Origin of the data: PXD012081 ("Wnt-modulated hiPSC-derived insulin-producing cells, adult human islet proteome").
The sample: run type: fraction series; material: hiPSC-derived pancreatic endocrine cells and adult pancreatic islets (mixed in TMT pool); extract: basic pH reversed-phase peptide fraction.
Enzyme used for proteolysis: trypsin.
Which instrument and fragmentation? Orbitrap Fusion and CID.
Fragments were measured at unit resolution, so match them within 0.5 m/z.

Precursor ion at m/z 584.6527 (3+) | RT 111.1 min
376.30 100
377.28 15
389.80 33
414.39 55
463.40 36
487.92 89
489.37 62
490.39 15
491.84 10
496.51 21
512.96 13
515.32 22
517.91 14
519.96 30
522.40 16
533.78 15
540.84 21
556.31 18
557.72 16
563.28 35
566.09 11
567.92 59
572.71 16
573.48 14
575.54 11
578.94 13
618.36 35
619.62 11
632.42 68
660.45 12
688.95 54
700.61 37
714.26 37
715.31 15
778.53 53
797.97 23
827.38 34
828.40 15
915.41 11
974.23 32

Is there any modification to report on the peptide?
Yes. Modification list: a TMT 6/10/11-plex tag on the N-terminus, oxidation on M7, carbamidomethylation on C8 and a TMT 6/10/11-plex tag on K11.

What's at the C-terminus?
Lysine, symbol K.

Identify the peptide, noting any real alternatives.
[TMT6plex]-DGLAQLM[Oxidation]C[Carbamidomethyl]ELK[TMT6plex]
Match confidence: 0.99
Alternative assignments: none

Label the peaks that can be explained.
y1 (376.30); y1 iso1 (377.28); y4^2+ (389.80); b6^2+ (414.39); y5^2+ (463.40); b7^2+ (487.92); y2 (489.37); y2 iso1 (490.39); b3 (515.32); y6^2+ (519.96); b8^2+ (567.92); precursor-18^3+ (578.94); y3 (618.36); y8^2+ (619.62); b9^2+ (632.42); b10^2+ (688.95); b5 (714.26); b5 iso1 (715.31); y4 (778.53); b6 (827.38); b6 iso1 (828.40)

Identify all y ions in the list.
y1, y2, y3, y4, y5, y6 and y8.

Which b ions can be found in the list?
b3, b5, b6, b7, b8, b9 and b10.

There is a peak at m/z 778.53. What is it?
The peak at m/z 778.53 belongs to y4, i.e. the last 4 residues (CELK), charge 1+.